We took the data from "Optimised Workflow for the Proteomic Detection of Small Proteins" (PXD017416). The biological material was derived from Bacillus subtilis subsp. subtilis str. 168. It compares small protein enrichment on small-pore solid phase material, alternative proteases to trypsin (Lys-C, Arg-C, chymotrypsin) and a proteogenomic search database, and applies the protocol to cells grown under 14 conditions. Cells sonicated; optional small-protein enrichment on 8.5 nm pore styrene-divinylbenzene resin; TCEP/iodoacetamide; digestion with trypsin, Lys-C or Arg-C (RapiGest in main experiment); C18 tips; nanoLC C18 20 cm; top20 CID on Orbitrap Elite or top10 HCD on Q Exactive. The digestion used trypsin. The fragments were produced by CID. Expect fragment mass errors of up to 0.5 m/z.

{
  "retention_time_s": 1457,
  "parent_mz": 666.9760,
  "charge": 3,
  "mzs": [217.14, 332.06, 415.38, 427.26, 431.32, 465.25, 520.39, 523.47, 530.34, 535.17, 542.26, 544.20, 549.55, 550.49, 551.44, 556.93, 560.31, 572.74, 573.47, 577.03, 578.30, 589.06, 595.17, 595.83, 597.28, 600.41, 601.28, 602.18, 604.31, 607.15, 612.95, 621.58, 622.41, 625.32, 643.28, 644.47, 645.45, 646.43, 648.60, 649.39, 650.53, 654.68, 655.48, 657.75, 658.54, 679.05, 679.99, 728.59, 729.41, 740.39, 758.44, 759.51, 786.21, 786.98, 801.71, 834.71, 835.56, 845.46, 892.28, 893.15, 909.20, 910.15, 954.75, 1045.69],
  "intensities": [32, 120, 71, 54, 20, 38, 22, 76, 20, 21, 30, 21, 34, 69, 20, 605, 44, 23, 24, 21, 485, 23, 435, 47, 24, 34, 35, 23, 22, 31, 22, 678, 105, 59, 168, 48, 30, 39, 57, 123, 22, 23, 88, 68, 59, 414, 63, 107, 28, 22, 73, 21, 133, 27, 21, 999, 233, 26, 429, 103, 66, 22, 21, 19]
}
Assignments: y10 1045.69; y10++ 523.47; y12++ +PV 621.58; y13++ +D 679.05; y14++ +V 728.59; y15++ +D 786.21; y16++ +P 834.71; y16+++ 556.93; y17++ +D 892.28; y17+++ 595.17; b2 +TD 217.14; b3 +D 332.06; b5 +PD 544.20; b6 +V 643.28; b7 +D 758.44; b7-H2O 740.39; b6 isotope 644.47; b7 isotope 759.51
Likeliest peptide: TDDPDVDPVGSC[+57.0215]VGPKGQR
Assignment confidence: highly likely, 90%
Formula: C81H131N25O32S | Error: -2.5 ppm | Intensity explained: 63% | Bond coverage: 7 of 18 | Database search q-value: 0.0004 | Organism: Bacillus subtilis | Neutral mass: 1997.906 Da | Order not shown by the fragments: T1-D2, P8-V9, G10-R19